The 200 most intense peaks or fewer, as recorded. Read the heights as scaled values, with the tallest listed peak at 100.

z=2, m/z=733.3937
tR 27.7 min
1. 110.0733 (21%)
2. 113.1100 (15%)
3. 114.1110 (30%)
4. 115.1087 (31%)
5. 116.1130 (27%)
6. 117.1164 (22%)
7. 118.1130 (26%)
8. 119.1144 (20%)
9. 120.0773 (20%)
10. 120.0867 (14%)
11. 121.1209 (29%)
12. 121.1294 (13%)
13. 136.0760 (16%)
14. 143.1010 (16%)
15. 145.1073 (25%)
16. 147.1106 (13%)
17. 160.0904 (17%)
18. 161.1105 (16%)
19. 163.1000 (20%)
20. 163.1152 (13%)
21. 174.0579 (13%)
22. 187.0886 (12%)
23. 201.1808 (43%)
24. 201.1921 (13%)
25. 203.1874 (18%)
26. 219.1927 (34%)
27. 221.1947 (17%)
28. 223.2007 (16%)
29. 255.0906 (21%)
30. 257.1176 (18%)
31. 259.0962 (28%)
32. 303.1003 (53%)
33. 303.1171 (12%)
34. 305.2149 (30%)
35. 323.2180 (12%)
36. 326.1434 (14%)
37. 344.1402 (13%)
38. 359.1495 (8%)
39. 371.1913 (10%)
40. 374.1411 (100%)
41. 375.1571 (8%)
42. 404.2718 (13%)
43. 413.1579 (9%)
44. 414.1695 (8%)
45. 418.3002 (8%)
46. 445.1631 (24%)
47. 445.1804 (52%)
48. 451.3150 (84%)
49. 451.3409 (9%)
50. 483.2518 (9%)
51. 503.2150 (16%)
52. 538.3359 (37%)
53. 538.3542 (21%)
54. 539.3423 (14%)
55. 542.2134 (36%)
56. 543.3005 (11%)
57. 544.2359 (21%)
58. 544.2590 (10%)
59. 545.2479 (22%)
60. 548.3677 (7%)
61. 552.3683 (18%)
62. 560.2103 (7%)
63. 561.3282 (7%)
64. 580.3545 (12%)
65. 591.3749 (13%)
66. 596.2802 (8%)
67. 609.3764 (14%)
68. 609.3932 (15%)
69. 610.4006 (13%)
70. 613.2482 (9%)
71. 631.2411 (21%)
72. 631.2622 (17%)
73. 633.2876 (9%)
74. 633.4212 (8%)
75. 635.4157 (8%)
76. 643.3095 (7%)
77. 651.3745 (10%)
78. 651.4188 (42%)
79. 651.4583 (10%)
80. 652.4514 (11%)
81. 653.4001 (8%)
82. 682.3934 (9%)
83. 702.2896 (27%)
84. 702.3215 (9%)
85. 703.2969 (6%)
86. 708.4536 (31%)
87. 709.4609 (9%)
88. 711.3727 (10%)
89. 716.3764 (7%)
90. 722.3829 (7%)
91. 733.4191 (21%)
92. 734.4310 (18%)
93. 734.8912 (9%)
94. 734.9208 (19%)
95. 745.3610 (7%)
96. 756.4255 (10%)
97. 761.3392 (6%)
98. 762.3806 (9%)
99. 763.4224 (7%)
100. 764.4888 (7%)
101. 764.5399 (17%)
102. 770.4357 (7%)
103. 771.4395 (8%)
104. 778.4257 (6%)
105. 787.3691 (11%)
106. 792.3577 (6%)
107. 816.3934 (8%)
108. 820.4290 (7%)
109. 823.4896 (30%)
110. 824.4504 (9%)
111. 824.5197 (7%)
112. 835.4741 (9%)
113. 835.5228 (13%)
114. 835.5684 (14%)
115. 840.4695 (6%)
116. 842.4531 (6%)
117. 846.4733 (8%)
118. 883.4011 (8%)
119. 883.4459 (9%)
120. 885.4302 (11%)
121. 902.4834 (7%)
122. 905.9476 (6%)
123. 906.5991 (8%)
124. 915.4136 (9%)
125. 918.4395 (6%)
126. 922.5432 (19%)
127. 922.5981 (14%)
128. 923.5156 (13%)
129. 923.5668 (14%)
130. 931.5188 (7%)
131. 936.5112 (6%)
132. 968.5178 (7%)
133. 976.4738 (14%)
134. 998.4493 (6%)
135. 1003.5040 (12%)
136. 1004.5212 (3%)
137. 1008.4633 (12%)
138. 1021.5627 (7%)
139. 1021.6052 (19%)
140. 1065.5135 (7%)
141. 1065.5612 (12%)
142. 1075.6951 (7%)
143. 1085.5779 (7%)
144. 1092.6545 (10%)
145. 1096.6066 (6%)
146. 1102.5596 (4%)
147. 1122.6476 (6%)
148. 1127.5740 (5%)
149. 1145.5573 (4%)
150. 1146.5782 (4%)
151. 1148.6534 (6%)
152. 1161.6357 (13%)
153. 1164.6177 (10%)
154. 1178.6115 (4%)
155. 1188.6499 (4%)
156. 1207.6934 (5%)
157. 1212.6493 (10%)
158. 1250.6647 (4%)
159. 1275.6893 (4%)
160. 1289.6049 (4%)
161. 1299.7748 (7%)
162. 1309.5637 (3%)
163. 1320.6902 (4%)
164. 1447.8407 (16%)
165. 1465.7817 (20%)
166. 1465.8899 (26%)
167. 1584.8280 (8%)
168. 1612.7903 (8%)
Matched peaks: y1 at 451.32 | y2 at 552.37 | y3 at 609.39 | y4 at 708.45 | y5 at 823.49 | y6 at 922.54 | y7 at 1021.61 | y8 at 1092.65 | b1 at 174.06 | b2 at 303.10 | b3 at 374.14 | b4 at 445.18 | b5 at 544.24 | b6 at 643.31 | y3-H2O at 591.37 | y10-NH3 at 1275.69 | p at 1465.78 | internal EAAV at 371.19 | reporter ion at 113.11 | reporter ion at 114.11 | reporter ion at 115.11 | reporter ion at 116.11 | reporter ion at 117.12 | reporter ion at 118.11 | reporter ion at 119.11 | reporter ion at 121.12 | y4 13C at 709.46
Putative IDs:
1. (+42.01)-MEAAVVDVGTK(+304.21)	almost certain, 99%
Modifications: acetylation on the N-terminus and an iTRAQ 8-plex tag on K11; Molecular formula: C56[13C]7H108N15[15N]O21S; Precursor mass error: -4.9 ppm; Matched intensity: 30%; Residues whose order the peaks leave open: none

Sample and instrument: The sample analysed here came from Arachis hypogaea. Sample conditions: run type: fraction series; material: shell; extract: high-pH reversed-phase peptide fraction; itraq channels: mixed treatment conditions. Digestion enzyme: trypsin. The spectra were recorded on TripleTOF 5600.